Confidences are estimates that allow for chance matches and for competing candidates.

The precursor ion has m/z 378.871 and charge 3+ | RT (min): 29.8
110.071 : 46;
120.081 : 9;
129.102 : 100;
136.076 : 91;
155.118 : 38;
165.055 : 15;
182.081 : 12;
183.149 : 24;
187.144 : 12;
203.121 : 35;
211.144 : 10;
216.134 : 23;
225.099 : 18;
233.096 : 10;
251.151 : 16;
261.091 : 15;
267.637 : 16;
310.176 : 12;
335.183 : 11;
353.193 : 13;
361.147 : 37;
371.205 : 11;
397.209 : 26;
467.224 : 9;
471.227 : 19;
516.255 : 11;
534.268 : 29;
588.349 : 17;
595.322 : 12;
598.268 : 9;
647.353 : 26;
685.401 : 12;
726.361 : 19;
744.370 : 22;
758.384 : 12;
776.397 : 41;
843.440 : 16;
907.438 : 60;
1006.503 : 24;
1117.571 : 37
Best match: KVMEIHSKY (strong, 90%); or KVMELHKSY (very weak, 5%)
PTMs: none
Molecular formula: C51H83N13O14S
Bond coverage: 8 of 8
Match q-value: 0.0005
Observed mass: 1133.591 Da
Stretches of unproven order: none
Marked peaks (top candidate): y1 (182.08) | y2 (310.18) | y3 (397.21) | y4 (534.27) | y4++ (267.64) | y5 (647.35) | y6 (776.40) | y7 (907.44) | y8 (1006.50) | y4-H2O (516.26) | y6-H2O (758.38) | b2-NH3 (211.14) | b4-NH3 (471.23) | internal SK (216.13) | internal HS (225.10) | internal ME-CO (233.10) | internal IH (251.15) | internal ME (261.09) | internal HSK-H2O (335.18) | internal HSK (353.19) | internal EIHS (467.22) | imm(H) (110.07) | imm(Y) (136.08)

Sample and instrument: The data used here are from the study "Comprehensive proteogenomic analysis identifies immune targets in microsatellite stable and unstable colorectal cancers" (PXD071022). The biological source of the sample is Homo sapiens. The sample: material: primary tumor tissue (colon); clinical group: gastrointestinal stromal tumor; extract: HLA class I peptides (W6/32 immunoprecipitation). Digestion: none; peptides measured without protease treatment. Analysis was carried out on Orbitrap Ascend.